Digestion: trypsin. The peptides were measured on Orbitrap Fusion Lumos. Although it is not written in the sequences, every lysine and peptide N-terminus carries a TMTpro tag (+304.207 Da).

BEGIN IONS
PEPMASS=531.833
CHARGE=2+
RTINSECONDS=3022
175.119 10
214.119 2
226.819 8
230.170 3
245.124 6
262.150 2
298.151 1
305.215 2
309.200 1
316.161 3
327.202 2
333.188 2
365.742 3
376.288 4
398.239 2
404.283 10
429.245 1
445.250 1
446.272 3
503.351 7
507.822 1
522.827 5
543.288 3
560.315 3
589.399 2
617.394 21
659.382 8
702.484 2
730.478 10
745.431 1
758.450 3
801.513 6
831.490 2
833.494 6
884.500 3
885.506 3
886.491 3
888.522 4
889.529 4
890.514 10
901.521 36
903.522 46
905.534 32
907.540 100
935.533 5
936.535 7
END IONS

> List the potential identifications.
- VVNLASR (prob. 0.99)

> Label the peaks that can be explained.
175.119  y(1)
262.150  y(2)
333.188  y(3)
446.272  y(4)
560.315  y(5)
659.382  y(6)
404.283  b(1)
503.351  b(2)
617.394  b(3)
730.478  b(4)
801.513  b(5)
245.124  y(2)-NH3
316.161  y(3)-NH3
429.245  y(4)-NH3
543.288  y(5)-NH3
376.288  a(1)
589.399  a(3)
702.484  a(4)
522.827  parent-H2O++
327.202  VNL internal
398.239  VNLA internal
305.215  whole tag

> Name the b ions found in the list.
b1, b2, b3, b4 and b5.

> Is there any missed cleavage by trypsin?
The peptide contains none.